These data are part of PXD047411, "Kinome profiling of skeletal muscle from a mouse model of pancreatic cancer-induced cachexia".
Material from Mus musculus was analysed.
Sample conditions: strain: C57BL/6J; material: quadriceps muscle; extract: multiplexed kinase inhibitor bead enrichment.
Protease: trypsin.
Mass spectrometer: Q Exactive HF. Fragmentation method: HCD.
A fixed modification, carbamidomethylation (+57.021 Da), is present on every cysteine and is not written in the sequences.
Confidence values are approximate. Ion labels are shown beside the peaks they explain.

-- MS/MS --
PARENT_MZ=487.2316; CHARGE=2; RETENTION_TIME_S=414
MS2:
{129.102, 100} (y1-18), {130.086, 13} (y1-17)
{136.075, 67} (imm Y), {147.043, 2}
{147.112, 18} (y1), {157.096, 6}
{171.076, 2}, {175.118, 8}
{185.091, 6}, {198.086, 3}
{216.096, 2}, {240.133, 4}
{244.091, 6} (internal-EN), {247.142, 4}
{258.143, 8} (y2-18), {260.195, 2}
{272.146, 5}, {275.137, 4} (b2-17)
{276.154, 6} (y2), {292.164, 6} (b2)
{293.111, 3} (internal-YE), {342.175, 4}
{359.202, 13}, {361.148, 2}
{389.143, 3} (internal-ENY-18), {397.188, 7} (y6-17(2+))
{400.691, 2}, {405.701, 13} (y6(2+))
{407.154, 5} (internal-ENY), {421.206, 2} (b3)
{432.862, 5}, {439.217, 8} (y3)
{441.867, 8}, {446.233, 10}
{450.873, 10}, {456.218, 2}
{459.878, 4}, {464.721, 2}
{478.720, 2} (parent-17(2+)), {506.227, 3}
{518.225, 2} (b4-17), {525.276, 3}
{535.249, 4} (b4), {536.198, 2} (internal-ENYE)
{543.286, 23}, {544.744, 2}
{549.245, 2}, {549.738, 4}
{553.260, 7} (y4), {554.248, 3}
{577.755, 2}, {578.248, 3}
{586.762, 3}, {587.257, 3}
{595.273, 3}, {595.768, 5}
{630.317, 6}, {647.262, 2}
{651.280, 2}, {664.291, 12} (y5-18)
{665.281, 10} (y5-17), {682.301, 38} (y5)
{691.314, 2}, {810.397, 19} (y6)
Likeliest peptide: YKENYEK [strong, 90%]; or YKQDYEK [very weak, 10%]
More than one sequence is compatible with the scan.
Modified residues: none | Mass error: -6.8 ppm | Bonds covered: 6 of 6 | From protein: Nebulin (Neb, A0A571BF58) | Neutral mass: 972.449 Da
Probable second peptide in the scan: QSLGHGQHGSGSGQSPSPSR, 4+, precursor 487.73. Ions: y1 175.118, b2 216.096, y3 359.202, y4 446.233, y5 543.286, y6 630.317